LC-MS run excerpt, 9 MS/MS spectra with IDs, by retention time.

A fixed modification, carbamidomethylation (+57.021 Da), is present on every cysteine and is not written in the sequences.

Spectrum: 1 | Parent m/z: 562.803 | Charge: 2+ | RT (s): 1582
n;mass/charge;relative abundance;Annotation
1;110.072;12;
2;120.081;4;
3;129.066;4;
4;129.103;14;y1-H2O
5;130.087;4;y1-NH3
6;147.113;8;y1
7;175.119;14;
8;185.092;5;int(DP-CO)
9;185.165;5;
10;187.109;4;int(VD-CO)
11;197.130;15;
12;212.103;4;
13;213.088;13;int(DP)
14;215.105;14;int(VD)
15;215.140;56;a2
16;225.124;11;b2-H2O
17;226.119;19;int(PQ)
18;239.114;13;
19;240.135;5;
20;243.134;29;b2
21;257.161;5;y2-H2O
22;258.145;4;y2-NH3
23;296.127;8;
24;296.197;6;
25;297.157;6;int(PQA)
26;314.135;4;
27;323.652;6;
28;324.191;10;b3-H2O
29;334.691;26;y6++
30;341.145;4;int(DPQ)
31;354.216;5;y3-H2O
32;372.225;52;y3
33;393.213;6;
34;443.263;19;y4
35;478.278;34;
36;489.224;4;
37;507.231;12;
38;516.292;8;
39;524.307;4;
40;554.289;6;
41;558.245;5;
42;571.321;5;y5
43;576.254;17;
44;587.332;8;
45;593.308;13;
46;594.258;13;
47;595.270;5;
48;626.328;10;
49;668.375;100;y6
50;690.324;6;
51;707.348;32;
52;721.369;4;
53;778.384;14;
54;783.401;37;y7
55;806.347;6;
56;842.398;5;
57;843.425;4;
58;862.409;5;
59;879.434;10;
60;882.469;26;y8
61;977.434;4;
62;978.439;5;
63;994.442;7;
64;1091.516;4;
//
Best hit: ELVDPQAPQK
Reliability: near certain
Next best: none
Chemical formula: C49H81N13O17 | Calculated mass: 1123.5873 Da | Intensity explained: 58% | Protein's organism: Homo sapiens | Order not shown by the fragments: E1-L2, P8-Q9

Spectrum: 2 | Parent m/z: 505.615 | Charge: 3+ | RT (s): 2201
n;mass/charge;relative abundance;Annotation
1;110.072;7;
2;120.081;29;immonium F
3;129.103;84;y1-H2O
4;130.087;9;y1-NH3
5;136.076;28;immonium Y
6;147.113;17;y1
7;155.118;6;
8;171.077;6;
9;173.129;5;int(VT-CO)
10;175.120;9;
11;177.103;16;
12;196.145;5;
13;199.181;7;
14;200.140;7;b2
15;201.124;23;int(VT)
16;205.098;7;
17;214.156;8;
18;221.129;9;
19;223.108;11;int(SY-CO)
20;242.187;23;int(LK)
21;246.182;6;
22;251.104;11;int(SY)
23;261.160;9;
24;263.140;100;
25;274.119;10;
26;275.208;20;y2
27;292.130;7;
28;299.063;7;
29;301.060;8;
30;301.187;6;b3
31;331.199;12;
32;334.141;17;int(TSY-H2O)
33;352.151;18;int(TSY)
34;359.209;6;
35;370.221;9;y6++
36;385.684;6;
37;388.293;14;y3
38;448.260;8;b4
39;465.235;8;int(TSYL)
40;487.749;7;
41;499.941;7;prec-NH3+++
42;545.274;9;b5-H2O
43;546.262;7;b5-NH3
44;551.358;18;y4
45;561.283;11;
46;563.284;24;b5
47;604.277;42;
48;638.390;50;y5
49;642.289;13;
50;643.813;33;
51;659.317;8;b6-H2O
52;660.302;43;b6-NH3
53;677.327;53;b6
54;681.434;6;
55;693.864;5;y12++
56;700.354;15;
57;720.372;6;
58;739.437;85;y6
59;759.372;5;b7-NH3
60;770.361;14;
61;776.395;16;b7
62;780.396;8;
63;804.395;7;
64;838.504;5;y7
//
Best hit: KATFDNVTSYLKK
Reliability: near certain
Next best: none
Chemical formula: C69H111N17O21 | Calculated mass: 1513.8140 Da | Intensity explained: 62% | Protein's organism: Homo sapiens | Order not shown by the fragments: none

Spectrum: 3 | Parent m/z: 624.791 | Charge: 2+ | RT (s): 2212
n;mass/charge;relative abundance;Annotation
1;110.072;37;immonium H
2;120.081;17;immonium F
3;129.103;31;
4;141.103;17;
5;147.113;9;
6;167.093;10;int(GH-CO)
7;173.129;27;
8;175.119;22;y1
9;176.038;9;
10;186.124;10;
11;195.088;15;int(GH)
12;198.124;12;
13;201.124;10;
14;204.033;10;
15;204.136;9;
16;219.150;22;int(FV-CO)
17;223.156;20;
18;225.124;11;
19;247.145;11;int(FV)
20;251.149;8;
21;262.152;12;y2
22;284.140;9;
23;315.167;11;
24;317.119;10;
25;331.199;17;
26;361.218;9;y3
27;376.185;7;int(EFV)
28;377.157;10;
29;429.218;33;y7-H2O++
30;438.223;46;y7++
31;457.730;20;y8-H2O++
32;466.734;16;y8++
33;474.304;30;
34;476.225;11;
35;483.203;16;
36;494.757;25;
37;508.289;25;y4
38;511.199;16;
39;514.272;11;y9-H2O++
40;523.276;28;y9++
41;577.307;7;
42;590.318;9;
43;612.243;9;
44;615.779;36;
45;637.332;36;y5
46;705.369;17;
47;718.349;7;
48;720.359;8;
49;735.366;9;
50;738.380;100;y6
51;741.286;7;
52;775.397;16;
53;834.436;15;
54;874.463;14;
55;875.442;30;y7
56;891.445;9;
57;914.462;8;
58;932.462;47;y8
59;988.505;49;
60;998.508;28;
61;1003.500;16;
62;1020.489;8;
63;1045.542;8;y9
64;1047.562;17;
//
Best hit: (carb)-CLGHTEFVSR
Reliability: very likely
Next best: none
Chemical formula: C52H81N17O17S | Calculated mass: 1247.5717 Da | Intensity explained: 47% | Protein's organism: Homo sapiens | Order not shown by the fragments: none

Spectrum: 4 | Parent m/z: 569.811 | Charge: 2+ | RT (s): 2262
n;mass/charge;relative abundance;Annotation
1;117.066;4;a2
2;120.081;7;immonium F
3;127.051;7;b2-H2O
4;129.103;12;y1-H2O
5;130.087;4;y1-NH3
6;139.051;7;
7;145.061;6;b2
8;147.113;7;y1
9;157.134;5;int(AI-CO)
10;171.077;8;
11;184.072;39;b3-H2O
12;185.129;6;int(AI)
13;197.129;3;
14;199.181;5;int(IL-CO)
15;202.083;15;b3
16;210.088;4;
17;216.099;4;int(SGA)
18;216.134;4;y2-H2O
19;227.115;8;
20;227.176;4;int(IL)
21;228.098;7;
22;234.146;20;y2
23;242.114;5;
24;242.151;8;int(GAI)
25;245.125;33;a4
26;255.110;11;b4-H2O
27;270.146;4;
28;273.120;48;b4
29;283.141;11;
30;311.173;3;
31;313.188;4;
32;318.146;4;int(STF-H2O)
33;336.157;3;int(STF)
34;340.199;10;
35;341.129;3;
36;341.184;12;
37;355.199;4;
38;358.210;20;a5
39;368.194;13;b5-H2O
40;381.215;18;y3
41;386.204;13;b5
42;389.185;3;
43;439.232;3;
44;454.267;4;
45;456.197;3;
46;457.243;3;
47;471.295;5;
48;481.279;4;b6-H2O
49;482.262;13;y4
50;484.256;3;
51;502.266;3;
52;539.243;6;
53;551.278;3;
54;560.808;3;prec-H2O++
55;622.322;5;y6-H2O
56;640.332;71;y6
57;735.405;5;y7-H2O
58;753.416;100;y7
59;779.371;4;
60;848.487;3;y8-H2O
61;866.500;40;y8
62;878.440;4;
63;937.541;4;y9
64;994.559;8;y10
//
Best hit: GSGAILASTFSK
Reliability: near certain
Next best: none
Chemical formula: C50H83N13O17 | Calculated mass: 1137.6030 Da | Intensity explained: 81% | Protein's organism: Homo sapiens | Order not shown by the fragments: G1-S2, A7-S8

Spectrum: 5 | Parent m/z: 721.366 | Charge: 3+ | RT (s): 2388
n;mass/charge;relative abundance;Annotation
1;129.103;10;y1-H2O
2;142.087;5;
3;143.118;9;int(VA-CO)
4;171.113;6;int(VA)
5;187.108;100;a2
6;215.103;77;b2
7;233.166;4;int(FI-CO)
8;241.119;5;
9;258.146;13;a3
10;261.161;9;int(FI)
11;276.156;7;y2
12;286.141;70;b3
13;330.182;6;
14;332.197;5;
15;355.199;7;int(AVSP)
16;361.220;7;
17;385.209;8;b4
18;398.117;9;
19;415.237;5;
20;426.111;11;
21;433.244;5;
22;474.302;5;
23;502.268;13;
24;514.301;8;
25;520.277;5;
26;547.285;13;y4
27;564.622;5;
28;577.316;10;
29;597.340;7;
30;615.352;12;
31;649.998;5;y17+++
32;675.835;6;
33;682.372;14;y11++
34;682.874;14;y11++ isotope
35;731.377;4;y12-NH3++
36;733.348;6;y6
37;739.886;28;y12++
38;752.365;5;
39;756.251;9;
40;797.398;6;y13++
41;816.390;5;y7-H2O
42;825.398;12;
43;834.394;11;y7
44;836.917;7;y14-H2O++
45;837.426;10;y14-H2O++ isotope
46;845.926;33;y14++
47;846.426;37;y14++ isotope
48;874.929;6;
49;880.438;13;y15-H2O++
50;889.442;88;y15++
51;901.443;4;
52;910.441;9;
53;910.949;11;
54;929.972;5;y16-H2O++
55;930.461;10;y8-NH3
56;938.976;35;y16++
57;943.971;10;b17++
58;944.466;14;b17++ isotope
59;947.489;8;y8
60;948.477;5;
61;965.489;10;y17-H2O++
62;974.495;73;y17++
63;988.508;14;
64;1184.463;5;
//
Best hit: DVAVSPDDRFILTADRDEK
Reliability: near certain
Next best: none
Chemical formula: C92H148N26O34 | Calculated mass: 2161.0651 Da | Intensity explained: 79% | Protein's organism: Homo sapiens | Order not shown by the fragments: D1-V2, R9-I11, A14-D15, R16-D17, E18-K19

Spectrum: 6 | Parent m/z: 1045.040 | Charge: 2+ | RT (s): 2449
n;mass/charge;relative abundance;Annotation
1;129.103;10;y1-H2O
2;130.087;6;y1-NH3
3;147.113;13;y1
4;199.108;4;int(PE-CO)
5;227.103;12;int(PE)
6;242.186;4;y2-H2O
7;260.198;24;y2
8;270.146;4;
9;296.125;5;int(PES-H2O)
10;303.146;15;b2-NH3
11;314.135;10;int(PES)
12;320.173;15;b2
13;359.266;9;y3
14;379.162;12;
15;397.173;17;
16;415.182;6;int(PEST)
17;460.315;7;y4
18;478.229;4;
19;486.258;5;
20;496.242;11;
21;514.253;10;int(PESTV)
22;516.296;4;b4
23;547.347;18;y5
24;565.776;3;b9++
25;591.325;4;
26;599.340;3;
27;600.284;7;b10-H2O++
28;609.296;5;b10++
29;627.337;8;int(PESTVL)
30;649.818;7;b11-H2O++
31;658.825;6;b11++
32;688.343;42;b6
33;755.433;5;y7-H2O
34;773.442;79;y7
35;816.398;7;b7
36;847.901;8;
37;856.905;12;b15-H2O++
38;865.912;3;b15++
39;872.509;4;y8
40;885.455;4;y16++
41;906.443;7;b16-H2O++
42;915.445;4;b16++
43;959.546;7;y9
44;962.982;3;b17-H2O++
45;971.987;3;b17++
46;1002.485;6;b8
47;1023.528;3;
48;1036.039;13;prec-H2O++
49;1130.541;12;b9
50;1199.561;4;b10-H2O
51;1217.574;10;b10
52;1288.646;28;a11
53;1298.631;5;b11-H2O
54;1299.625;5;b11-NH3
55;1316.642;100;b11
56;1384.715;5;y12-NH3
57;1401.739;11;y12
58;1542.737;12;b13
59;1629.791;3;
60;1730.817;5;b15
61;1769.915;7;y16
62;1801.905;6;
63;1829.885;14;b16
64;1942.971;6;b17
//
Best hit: YRPVGDQWQSVPESTVLK
Reliability: near certain
Next best: none
Chemical formula: C94H145N25O29 | Calculated mass: 2088.0640 Da | Intensity explained: 89% | Protein's organism: Homo sapiens | Order not shown by the fragments: Y1-R2, P3-V4, G5-D6, P12-E13

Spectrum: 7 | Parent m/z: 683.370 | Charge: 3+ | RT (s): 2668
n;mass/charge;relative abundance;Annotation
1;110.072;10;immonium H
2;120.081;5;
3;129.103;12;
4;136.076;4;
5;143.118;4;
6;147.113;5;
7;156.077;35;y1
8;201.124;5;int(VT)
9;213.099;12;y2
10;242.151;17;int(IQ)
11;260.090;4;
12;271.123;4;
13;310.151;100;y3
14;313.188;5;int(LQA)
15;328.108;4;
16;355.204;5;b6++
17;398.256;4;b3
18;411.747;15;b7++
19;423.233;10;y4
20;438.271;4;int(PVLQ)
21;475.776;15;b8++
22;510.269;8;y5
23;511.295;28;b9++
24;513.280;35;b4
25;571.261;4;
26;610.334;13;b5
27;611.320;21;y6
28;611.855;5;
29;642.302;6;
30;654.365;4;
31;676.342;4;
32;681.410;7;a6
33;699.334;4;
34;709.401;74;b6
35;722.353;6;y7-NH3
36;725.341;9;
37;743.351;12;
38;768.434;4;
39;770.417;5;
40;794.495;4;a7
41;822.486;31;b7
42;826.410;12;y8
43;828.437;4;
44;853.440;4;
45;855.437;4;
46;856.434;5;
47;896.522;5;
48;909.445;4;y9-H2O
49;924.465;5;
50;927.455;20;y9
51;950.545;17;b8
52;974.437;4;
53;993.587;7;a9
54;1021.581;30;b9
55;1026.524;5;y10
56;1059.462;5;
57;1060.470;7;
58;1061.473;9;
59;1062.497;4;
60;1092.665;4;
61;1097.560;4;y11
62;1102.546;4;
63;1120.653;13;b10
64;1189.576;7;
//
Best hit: RIQDPVLQAVTSQTSLPGH as its M+1 isotope
Reliability: very likely
Next best: none
Chemical formula: C88H147N27O29 | Calculated mass: 2046.0858 Da | Intensity explained: 77% | Protein's organism: Homo sapiens | Order not shown by the fragments: R1-Q3, S12-Q13

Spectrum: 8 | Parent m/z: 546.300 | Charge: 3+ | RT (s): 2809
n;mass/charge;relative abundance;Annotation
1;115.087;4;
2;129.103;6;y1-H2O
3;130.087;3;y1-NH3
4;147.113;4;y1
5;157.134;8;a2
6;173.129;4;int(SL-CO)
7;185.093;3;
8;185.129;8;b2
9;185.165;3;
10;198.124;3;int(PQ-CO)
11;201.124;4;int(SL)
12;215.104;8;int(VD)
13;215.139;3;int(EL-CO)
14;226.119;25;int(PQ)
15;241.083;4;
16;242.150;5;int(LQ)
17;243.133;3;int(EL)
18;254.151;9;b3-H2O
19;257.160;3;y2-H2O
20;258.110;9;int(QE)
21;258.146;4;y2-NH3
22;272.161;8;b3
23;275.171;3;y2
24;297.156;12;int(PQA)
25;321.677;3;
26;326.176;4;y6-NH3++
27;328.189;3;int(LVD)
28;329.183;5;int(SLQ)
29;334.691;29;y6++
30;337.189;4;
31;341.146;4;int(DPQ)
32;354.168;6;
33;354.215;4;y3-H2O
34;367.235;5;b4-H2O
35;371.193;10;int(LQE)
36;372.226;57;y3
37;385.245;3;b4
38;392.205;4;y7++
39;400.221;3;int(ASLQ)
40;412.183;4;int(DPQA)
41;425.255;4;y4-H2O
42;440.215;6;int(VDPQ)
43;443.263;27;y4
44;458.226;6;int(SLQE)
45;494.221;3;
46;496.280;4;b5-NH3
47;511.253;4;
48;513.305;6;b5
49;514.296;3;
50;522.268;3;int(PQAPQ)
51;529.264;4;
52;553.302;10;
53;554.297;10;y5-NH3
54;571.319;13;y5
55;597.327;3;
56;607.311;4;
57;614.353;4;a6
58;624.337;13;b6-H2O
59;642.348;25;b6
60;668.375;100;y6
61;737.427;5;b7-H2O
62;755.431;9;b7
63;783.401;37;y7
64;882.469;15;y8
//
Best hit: LASLQELVDPQAPQK
Reliability: very likely
Next best: none
Chemical formula: C72H121N19O24 | Calculated mass: 1635.8832 Da | Intensity explained: 91% | Protein's organism: Homo sapiens | Order not shown by the fragments: L1-A2

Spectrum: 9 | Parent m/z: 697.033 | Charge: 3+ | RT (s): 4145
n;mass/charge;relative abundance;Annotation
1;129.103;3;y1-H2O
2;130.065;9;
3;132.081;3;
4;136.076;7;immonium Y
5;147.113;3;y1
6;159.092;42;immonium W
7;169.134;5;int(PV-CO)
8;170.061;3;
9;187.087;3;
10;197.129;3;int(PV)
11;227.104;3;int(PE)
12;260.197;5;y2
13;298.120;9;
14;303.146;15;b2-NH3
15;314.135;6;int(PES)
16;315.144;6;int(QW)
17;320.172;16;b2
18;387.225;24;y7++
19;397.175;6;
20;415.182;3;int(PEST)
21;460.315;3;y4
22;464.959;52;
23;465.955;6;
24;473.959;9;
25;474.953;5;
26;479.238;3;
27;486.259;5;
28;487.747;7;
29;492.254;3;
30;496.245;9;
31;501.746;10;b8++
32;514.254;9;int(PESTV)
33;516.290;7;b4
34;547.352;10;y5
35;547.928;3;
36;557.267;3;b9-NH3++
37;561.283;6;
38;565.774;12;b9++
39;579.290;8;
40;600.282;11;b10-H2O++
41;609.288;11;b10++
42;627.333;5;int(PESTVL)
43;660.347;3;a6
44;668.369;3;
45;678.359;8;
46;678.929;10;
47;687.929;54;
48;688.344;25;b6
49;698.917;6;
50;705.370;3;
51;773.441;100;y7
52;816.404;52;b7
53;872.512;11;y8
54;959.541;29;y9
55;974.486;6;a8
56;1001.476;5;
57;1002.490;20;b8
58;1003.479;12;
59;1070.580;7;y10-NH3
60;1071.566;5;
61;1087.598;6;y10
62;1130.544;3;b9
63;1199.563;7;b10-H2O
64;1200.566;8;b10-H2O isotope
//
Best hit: YRPVGDQWQSVPESTVLK
Reliability: near certain
Next best: none
Chemical formula: C94H145N25O29 | Calculated mass: 2088.0640 Da | Intensity explained: 66% | Protein's organism: Homo sapiens | Order not shown by the fragments: Y1-R2, P3-V4, G5-D6, P12-E13, T15-V16

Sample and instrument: Species sampled: Homo sapiens. The fragments were produced by HCD.